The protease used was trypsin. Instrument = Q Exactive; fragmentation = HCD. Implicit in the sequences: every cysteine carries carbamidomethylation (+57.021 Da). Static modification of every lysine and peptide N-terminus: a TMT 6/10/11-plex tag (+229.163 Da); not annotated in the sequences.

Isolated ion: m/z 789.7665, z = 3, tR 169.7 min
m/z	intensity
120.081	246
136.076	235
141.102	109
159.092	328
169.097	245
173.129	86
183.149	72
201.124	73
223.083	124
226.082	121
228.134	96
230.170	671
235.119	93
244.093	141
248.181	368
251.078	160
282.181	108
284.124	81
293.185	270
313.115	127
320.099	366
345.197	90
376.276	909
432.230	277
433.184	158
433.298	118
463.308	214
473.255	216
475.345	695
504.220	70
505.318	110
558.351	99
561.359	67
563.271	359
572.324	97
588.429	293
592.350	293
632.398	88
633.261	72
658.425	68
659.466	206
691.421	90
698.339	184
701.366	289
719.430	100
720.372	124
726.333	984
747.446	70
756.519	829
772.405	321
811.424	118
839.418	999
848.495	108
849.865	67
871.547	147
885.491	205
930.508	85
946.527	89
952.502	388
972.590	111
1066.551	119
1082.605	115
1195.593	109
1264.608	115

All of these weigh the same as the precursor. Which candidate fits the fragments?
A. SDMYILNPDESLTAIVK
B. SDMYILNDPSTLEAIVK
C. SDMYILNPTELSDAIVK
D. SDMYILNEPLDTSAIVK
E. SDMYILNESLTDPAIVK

E
Matched b and y ion counts: 10 for A, 10 for B, 10 for C, 11 for D and 14 for E.

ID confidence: 99%
Identified fragments:
- imm Y, 136.076
- PA-CO internal, 141.102
- PA internal, 169.097
- SL-CO internal, 173.129
- SL internal, 201.124
- NE-H2O internal, 226.082
- LN internal, 228.134
- intact tag, 230.170
- NE internal, 244.093
- PAI internal, 282.181
- DPA internal, 284.124
- y1, 376.276
- b2, 432.230
- y2, 475.345
- b3, 563.271
- y3, 588.429
- y4, 659.466
- a4, 698.339
- b4, 726.333
- y5, 756.519
- a5, 811.424
- b5, 839.418
- y6, 871.547
- b6, 952.502
- y7, 972.590
- b7, 1066.551
- b8, 1195.593
- b9-H2O, 1264.608